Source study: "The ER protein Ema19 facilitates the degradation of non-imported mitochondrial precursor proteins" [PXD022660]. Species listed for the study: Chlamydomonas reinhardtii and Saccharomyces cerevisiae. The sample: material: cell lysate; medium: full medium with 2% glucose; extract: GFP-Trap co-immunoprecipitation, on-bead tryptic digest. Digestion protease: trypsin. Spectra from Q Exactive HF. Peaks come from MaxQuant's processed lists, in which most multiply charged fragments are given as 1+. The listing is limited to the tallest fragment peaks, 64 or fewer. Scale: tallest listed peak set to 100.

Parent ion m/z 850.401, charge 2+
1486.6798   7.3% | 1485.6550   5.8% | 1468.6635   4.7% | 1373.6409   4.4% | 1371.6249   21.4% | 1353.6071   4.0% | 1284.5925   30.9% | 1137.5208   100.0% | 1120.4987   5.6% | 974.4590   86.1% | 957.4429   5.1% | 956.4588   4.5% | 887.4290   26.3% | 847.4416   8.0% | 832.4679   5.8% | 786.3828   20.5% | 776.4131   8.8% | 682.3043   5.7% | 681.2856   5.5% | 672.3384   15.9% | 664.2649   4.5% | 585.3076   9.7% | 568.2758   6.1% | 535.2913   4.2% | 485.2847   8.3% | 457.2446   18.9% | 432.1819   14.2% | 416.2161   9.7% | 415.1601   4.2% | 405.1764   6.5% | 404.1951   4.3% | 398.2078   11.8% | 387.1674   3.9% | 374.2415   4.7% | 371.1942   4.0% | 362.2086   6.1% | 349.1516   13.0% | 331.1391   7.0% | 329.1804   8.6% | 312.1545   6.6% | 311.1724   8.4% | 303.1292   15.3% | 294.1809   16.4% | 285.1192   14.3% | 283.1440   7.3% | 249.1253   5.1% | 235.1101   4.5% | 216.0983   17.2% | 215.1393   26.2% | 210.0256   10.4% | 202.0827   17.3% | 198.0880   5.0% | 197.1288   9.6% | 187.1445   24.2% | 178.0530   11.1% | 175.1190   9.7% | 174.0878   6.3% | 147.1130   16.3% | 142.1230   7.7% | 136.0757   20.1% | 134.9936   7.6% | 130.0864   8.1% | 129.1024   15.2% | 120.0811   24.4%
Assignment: ITNSFYSTNSQYFK [high, 99%]
Mods: none
Explained intensity: 79%
Cleavages seen: 12 of 13
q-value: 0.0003
From protein: 26S proteasome regulatory subunit RPN9 (RPN9, Q04062)
Neutral mass: 1698.787 Da
Order taken from the database: I1-T2
Interpreted peaks: Imm-F at 120.0811 | y1-H2O at 129.1024 | y1-NH3 at 130.0864 | Imm-Y at 136.0757 | y1 at 147.1130 | internal NS-CO at 174.0878 | a2 at 187.1445 | b2-H2O at 197.1288 | internal TN-H2O at 198.0880 | internal NS at 202.0827 | b2 at 215.1393 | internal TN at 216.0983 | internal SF at 235.1101 | internal TNS-H2O at 285.1192 | y2 at 294.1809 | internal TNS at 303.1292 | b3-H2O at 311.1724 | b3-NH3 at 312.1545 | b3 at 329.1804 | internal NSF-H2O at 331.1391 | internal NSF at 349.1516 | b4-H2O at 398.2078 | b4 at 416.2161 | y3 at 457.2446 | y4-NH3 at 568.2758 | y4 at 585.3076 | y5 at 672.3384 | y6 at 786.3828 | y7 at 887.4290 | y8-H2O at 956.4588 | y8-NH3 at 957.4429 | y8 at 974.4590 | y9-NH3 at 1120.4987 | y9 at 1137.5208 | y10 at 1284.5925 | y11-H2O at 1353.6071 | y11 at 1371.6249 | y12 at 1485.6550